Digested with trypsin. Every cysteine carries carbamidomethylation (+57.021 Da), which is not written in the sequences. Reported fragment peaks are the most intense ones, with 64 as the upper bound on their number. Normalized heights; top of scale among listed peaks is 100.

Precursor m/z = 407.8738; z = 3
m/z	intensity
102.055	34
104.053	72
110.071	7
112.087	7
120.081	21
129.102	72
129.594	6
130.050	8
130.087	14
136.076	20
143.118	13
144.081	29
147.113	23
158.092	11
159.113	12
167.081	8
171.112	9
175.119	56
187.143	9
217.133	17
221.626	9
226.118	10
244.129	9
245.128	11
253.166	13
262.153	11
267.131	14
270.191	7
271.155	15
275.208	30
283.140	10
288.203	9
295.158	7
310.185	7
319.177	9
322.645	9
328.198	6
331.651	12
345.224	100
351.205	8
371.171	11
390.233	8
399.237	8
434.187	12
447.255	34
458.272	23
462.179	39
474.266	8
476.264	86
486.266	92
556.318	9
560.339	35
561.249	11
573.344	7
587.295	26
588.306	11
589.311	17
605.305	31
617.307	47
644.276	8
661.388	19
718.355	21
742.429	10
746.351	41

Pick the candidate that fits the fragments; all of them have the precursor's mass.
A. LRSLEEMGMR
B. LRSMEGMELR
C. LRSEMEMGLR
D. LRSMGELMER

Answer: C

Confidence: secure
Fragment ions: {"y1": 175.119, "y2": 288.203, "y3": 345.224, "y4": 476.264, "y5": 605.305, "b2": 270.191, "b4": 486.266, "b5": 617.307, "b6": 746.351, "y1-NH3": 158.092, "y3-NH3": 328.198, "y5-H2O": 587.295, "b2-NH3": 253.166, "a4": 458.272, "a5": 589.311, "a6": 718.355, "internal GL-CO": 143.118, "internal GL": 171.112, "E immonium": 102.055, "M immonium": 104.053, "R-NH3 immonium": 112.087}